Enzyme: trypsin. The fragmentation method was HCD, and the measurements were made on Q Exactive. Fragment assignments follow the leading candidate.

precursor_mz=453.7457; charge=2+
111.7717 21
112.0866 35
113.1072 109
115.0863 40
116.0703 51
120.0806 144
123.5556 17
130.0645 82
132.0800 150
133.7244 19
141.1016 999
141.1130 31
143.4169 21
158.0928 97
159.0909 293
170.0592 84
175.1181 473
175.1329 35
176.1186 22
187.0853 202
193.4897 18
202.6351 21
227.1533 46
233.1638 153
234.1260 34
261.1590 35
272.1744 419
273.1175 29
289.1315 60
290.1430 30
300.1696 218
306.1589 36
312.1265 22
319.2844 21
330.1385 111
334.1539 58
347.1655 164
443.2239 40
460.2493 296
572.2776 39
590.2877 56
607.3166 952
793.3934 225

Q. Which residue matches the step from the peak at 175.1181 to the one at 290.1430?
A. Gap: 115.0249 | Match: aspartate (D) | Residue mass: 115.0269

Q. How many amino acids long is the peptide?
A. Residues: 7.

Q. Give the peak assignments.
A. y5 = 607.3166 | y1 = 175.1181 | a2 = 272.1744 | y4 = 460.2493 | immonium W = 159.0909 | y6 = 793.3934 | b2 = 300.1696 | y3 = 347.1655 | internal-FI-CO = 233.1638 | immonium F = 120.0806 | y3-NH3 = 330.1385 | y1-NH3 = 158.0928 | internal-WF = 334.1539 | y5-NH3 = 590.2877 | y4-NH3 = 443.2239 | internal-WF-CO = 306.1589 | immonium R-NH3 = 112.0866 | internal-FI = 261.1590 | y2 = 290.1430 | y2-NH3 = 273.1175

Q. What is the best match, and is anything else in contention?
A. IWFIGDR
Certainty: high, 99%

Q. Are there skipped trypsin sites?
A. No.

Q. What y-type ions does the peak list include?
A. y1, y2, y3, y4, y5 and y6.

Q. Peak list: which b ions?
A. b2.

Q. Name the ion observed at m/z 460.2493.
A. The ion y4 gives the peak at m/z 460.2493; it corresponds to the last 4 residues (IGDR), charge 1+.